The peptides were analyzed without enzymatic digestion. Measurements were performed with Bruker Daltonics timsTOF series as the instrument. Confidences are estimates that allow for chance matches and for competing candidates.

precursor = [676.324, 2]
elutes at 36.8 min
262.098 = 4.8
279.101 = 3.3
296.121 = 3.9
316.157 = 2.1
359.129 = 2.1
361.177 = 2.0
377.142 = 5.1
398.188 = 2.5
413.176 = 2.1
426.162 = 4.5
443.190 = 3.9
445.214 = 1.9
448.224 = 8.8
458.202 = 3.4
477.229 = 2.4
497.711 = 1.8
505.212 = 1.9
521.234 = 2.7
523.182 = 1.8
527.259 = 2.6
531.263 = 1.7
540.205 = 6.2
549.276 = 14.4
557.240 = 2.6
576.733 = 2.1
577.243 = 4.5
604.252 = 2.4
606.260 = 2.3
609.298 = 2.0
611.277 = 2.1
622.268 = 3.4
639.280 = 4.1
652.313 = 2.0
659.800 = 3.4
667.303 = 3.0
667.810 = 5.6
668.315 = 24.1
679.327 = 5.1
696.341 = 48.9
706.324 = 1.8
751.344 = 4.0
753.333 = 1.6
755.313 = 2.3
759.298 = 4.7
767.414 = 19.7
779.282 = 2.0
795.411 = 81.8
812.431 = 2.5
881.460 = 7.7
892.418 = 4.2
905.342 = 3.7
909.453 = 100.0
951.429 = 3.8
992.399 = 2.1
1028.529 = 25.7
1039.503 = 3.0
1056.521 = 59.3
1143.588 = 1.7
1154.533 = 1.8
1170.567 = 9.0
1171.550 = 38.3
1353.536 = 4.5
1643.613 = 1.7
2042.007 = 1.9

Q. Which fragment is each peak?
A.
mz,ion
296.121,y2
443.190,y3
557.240,y4
448.224,b3
549.276,b4
696.341,b5
795.411,b6
909.453,b7
1056.521,b8
1170.567,b9
279.101,y2-NH3
426.162,y3-NH3
540.205,y4-NH3
639.280,y5-NH3
531.263,b4-H2O
892.418,b7-NH3
1039.503,b8-NH3
767.414,a6
881.460,a7
1028.529,a8
667.810,prec-NH3^2

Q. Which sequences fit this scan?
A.
1) RYQTFVNFNY | 99%

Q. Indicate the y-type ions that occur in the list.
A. y2, y3 and y4.